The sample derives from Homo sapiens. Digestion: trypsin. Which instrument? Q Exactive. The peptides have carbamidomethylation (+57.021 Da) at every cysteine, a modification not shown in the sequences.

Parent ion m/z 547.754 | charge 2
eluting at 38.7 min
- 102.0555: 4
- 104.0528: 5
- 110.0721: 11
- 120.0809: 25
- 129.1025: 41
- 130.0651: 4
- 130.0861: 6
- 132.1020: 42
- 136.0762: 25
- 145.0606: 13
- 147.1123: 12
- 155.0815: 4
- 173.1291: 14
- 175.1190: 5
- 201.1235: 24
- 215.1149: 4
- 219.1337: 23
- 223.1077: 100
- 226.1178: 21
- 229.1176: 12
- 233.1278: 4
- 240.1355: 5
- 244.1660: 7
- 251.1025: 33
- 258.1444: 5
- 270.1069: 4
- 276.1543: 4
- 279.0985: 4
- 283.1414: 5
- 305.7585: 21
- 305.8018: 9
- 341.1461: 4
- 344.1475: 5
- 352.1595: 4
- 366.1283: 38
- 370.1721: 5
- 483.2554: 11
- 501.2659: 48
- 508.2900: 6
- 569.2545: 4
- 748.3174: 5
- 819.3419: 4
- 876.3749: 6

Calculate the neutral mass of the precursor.
1093.493 Da, where the mass equals 2 times (m/z − 1.00728).

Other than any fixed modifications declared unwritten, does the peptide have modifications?
Modifications to report: none.

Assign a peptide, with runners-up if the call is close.
SYDLDPGAGSL [very strong, 99%]

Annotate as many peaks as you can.
132.1020 [y_1], 136.0762 [Y immonium], 145.0606 [internal GS], 155.0815 [internal PG], 201.1235 [y_2-H2O], 219.1337 [y_2], 223.1077 [a_2], 226.1178 [internal PGA], 229.1176 [internal DL], 251.1025 [b_2], 258.1444 [y_3-H2O], 270.1069 [internal DPG], 276.1543 [y_3], 279.0985 [internal YD], 283.1414 [internal PGAG], 341.1461 [internal DPGA], 344.1475 [internal DLD], 366.1283 [b_3], 370.1721 [internal PGAGS], 483.2554 [y_6-H2O], 501.2659 [y_6], 748.3174 [b_7], 819.3419 [b_8], 876.3749 [b_9]